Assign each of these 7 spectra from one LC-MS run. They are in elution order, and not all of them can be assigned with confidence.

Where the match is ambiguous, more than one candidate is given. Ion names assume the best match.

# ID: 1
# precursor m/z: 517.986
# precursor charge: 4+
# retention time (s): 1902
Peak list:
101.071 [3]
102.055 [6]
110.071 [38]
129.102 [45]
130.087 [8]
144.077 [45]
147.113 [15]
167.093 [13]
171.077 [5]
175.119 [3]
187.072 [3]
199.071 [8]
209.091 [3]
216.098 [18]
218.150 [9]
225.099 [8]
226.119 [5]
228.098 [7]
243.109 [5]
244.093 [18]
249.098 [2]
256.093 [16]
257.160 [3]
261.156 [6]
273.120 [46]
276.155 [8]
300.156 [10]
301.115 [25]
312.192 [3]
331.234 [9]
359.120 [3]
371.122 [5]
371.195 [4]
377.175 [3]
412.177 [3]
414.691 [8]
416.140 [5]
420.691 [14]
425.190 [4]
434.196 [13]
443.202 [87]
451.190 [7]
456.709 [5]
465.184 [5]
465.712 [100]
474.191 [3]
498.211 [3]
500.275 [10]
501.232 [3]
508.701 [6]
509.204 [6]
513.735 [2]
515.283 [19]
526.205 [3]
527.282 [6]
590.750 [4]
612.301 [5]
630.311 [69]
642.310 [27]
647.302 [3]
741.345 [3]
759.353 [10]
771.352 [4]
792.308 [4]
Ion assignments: y10+++ 443.202, y1-H2O+ 129.102, imm H 110.071, y1+ 147.113, b2+ 225.099, y1-NH3+ 130.087, y2+ 261.156, imm E 102.055, b9++ 590.750, y5+ 647.302, y4-H2O+ 501.232, imm Q 101.071, int(EDN) 359.120
Top hit: HSHHDKH[Carbamidomethyl]EDNKQEENK 10%; alternatively HSH[Carbamidomethyl]HDKHEDNKQEENK 10%; alternatively HSHH[Carbamidomethyl]DKHEDNKQEENK 10%; alternatively something unlisted 70%

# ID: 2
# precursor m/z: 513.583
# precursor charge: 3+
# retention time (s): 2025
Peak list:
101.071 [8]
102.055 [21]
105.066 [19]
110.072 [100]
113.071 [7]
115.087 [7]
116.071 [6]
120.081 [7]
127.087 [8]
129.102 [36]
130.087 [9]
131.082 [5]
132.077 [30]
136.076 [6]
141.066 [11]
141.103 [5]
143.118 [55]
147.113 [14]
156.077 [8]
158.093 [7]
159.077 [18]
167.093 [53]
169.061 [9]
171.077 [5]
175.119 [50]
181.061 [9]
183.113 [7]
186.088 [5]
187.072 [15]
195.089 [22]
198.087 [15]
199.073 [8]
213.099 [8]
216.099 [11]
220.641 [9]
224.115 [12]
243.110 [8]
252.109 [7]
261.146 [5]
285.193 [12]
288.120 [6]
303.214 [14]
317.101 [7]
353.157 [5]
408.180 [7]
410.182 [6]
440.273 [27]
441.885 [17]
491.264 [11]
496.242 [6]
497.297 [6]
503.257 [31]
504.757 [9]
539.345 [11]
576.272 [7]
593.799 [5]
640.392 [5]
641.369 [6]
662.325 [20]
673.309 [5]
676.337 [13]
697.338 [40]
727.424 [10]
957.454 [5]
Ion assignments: imm H 110.072, y1+ 175.119, y3+ 440.273, imm E 102.055, y11++ 662.325, y11+++ 441.885, b2-H2O+ 198.087, y2+ 303.214, y4+ 539.345, b2+ 216.099, y6+ 727.424, y3++ 220.641, imm Q 101.071, b2-NH3+ 199.073, y1-NH3+ 158.093, b4+ 410.182, y10++ 593.799, b3+ 353.157, y5+ 640.392
Top hit: SQHGE[Carbamidomethyl]SESTVHKR 35%; alternatively SQHGESE[Carbamidomethyl]STVHKR 35%; alternatively something unlisted 30%

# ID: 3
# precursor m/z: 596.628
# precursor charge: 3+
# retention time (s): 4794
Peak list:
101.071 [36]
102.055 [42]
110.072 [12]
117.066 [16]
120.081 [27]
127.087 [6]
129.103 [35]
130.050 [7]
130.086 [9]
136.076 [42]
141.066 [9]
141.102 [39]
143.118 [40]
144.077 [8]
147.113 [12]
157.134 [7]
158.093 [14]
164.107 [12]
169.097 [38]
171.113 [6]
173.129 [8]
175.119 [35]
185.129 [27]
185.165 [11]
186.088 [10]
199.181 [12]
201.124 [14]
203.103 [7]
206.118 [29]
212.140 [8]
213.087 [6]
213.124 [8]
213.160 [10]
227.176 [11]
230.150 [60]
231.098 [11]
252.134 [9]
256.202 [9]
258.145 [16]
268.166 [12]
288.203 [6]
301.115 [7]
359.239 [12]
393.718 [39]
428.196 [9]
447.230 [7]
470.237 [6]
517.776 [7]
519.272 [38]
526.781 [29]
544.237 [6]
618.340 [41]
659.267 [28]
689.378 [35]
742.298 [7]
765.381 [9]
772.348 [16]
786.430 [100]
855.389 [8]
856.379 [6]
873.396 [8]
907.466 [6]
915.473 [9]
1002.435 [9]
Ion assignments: y7+ 786.430, imm E 102.055, y5+ 618.340, int(AV-CO) 143.118, int(PA-CO) 141.102, y7++ 393.718, y4+ 519.272, int(PA) 169.097, a1+ 101.071, y6+ 689.378, y1+ 175.119, b6+ 659.267, int(AL) 185.129, b7+ 772.348, a2+ 158.093, int(PAV) 268.166, y3+ 359.239, int(TE) 231.098, b2+ 186.088, b9+ 1002.435, b8-H2O++ 428.196, y8+ 915.473, b8-H2O+ 855.389, b8+ 873.396, int(AL-CO) 157.134, int(TE-CO) 203.103, b3+ 301.115, int(TE-H2O) 213.087, y2+ 288.203, b5+ 544.237, int(AV) 171.113
Top hit: [Carbamidomethyl]-AGDKDDITEPAVC[Carbamidomethyl]ALR 70%; alternatively something unlisted 30%

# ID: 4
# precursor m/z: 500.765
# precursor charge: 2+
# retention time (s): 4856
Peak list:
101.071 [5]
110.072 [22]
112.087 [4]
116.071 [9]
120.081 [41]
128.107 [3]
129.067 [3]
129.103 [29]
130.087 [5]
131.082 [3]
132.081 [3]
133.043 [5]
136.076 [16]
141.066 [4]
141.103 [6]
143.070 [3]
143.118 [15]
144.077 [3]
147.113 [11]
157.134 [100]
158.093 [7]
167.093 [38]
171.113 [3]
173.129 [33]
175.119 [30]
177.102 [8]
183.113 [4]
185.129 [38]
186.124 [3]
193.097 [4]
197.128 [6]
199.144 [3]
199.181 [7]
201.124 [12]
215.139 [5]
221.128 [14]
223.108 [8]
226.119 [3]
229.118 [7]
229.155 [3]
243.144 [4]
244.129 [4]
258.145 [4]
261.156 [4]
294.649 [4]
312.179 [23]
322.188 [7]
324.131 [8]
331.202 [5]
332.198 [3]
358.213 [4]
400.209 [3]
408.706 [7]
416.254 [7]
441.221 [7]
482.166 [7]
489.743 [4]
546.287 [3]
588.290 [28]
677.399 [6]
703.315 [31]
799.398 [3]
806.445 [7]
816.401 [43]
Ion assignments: imm F 120.081, a1+ 167.093, y1+ 175.119, imm H 110.072, b2+ 324.131, y6+ 806.445, y2+ 322.188, y1-NH3+ 158.093, y5+ 677.399, imm R-NH3 112.087
Top hit: [Carbamidomethyl]-HELIEFR 35%; alternatively H[Carbamidomethyl]ELIEFR 10%; alternatively something unlisted 55%

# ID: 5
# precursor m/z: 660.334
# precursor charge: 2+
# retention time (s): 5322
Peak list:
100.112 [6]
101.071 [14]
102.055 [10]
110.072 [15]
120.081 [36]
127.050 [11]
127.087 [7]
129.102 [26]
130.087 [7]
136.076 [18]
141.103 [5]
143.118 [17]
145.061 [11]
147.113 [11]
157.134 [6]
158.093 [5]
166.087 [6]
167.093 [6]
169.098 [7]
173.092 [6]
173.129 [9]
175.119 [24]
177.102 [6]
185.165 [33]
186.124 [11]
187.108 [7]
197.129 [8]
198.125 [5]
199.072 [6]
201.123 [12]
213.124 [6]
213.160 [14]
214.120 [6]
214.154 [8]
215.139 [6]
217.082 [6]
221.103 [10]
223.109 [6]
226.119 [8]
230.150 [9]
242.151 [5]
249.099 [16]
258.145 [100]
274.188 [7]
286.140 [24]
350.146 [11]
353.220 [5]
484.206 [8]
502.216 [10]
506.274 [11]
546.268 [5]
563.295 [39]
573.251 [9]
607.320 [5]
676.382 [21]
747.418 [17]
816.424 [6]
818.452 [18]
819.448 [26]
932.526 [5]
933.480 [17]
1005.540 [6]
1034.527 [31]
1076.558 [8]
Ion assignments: a2+ 258.145, y5+ 563.295, y10+ 1034.527, b2+ 286.140, y1+ 175.119, y6+ 676.382, y8+ 818.452, imm Y 136.076, y9+ 933.480, y7+ 747.418, y4+ 506.274, a1+ 145.061, b4+ 502.216, b5+ 573.251, int(GPA) 226.119, int(LT-H2O) 197.129, b4-H2O+ 484.206, int(PA) 169.098, int(LT) 215.139, int(TD-H2O) 199.072, int(TD) 217.082, y5-NH3+ 546.268, int(PA-CO) 141.103, int(AIG) 242.151, y1-NH3+ 158.093
Top hit: [Carbamidomethyl]-DLTDAAIGPAYR 70%; alternatively something unlisted 30%

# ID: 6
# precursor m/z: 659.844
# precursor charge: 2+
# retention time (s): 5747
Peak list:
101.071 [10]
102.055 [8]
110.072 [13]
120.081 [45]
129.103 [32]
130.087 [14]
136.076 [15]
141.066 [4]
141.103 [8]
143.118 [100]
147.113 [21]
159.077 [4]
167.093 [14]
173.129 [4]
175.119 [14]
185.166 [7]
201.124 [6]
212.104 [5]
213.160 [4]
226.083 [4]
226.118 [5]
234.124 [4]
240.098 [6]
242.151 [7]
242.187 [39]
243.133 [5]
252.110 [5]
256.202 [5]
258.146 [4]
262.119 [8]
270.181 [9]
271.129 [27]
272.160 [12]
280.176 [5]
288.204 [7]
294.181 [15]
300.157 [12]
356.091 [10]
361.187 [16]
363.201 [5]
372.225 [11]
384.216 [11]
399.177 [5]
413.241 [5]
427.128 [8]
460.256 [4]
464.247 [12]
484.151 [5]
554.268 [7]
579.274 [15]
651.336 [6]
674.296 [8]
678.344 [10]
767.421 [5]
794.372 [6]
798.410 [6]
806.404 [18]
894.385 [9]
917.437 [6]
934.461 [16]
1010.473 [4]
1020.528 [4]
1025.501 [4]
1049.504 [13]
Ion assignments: a1+ 143.118, imm F 120.081, a2+ 242.187, y1-H2O+ 129.103, y1+ 147.113, y2+ 294.181, y1-NH3+ 130.087, imm H 110.072, y8+ 1049.504, b6++ 384.216, b2+ 270.181, imm E 102.055, y6+ 798.410, y5+ 651.336, int(NH) 252.110, b6+ 767.421, int(NHF) 399.177, b8+ 1025.501
Top hit: [Carbamidomethyl]-LVNHFVEEFK 60%; alternatively something unlisted 40%

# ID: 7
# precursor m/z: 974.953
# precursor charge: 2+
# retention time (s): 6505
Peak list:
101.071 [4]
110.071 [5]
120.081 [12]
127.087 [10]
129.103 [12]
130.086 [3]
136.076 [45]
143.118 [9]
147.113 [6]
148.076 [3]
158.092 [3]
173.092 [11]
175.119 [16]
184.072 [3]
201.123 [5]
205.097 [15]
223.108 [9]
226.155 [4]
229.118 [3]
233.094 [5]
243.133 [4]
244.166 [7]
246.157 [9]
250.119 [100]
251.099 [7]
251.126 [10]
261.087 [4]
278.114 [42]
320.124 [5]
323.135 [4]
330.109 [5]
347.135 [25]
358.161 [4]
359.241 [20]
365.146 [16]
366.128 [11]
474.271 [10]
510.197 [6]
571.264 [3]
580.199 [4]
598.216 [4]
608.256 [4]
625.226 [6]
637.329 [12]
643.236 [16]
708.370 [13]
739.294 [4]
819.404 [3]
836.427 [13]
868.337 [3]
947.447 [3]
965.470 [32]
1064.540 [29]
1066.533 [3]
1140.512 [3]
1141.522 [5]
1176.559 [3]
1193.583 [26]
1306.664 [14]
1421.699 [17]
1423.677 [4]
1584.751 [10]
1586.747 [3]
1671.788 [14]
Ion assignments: a2+ 250.119, imm Y 136.076, b2+ 278.114, y8+ 965.470, y9+ 1064.540, y10+ 1193.583, b3-H2O+ 347.135, y3+ 359.241, y12+ 1421.699, b3+ 365.146, y1+ 175.119, b5+ 643.236, y14+ 1671.788, y11+ 1306.664, y7+ 836.427, y6+ 708.370, y5+ 637.329, int(SYD) 366.128, y4+ 474.271, y13+ 1584.751, y2+ 246.157, b5-H2O+ 625.226, b4-H2O+ 510.197, int(DL-CO) 201.123, int(LE) 243.133, imm Q 101.071, int(DLE) 358.161, int(DL) 229.118, y10-NH3+ 1176.559, y1-NH3+ 158.092, y7-NH3+ 819.404
Top hit: [Carbamidomethyl]-GYSYDLEVEQAYDLAR 50%; alternatively something unlisted 50%

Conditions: Material from Homo sapiens was analysed. Sample conditions: material: skin stratum corneum (tape strip); clinical group: actinic keratosis lesion. Proteins were digested with trypsin. Tandem mass spectra were obtained on Q Exactive by means of HCD fragmentation.